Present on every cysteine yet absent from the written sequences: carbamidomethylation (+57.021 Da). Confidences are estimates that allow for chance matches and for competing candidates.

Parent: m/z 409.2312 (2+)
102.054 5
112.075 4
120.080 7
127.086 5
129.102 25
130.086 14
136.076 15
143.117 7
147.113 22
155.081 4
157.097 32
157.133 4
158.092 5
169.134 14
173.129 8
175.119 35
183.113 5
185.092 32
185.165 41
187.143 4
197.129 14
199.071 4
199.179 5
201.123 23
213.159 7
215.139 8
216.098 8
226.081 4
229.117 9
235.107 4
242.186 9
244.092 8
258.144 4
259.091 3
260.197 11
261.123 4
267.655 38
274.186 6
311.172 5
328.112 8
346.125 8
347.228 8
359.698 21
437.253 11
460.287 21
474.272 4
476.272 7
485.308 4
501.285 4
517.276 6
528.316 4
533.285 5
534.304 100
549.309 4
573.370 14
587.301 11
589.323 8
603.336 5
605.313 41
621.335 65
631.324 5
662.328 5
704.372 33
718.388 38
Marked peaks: 175.119: y1 +R, 274.186: y2 +V, 437.253: y3 +Y, 534.304: y4 +P, 267.655: y4^2, 621.335: y5 +S, 311.172: y5^2, 718.388: y6 +P, 359.698: y6^2, 197.129: b2 +VP, 158.092: y1-17, 517.276: y4-17, 169.134: a2, 157.097: internal PS-28, 185.092: internal PS, 261.123: internal PY, 136.076: immonium Y
Possible peptides:
- VPSPYVR [near certain]
Calculated mass: 816.4494 Da | Precursor mass error: -1.9 ppm | Share of listed intensity explained: 49% | Backbone bonds with an ion: 6 of 6 | Measured neutral mass: 816.448 Da | Residues whose order the peaks leave open: none

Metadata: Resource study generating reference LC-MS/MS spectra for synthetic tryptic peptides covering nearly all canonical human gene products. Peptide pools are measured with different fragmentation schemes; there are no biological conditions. Sample details: run type: standard. Fragmentation technique: HCD. The sample consists of synthetic peptides.